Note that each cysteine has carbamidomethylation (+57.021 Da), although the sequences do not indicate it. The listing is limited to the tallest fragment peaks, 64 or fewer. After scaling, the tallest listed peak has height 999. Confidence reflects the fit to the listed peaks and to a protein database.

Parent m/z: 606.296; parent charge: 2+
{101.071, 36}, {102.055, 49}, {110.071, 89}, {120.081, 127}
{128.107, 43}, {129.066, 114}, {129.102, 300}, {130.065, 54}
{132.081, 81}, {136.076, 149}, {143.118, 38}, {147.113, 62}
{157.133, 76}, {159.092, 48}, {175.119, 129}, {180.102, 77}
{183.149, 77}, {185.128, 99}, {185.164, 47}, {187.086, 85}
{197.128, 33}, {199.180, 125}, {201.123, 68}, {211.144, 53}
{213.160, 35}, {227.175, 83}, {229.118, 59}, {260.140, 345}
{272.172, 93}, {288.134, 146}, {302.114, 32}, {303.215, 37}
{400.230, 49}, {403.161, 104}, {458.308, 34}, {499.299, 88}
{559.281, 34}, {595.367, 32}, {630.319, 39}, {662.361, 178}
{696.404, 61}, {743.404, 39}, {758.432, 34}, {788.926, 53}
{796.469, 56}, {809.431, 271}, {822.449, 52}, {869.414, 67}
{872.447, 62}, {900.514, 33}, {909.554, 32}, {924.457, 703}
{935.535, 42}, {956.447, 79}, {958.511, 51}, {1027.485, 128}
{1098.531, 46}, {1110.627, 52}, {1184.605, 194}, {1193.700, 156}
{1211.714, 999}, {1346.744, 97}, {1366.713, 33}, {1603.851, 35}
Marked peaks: 101.071 -> imm Q | 120.081 -> imm F | 136.076 -> imm Y | 159.092 -> imm W | 175.119 -> y(1) | 260.140 -> a(2) | 272.172 -> y(2) | 288.134 -> b(2) | 400.230 -> y(3) | 403.161 -> b(3) | 499.299 -> y(4) | 662.361 -> y(5) | 809.431 -> y(6) | 924.457 -> y(7)
Rank 1: TWDFYVQPR
ID confidence: confident
Molecular formula: C58H78N14O15; Calculated monoisotopic mass: 1210.5771 Da; Intensity explained: 36%; Order not fixed by the main ion series: T1-W2

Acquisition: The biological material was derived from Nicotiana benthamiana. Cleaved with trypsin. Processing: isotope clusters collapsed and converted to charge 1; other peaks left as measured.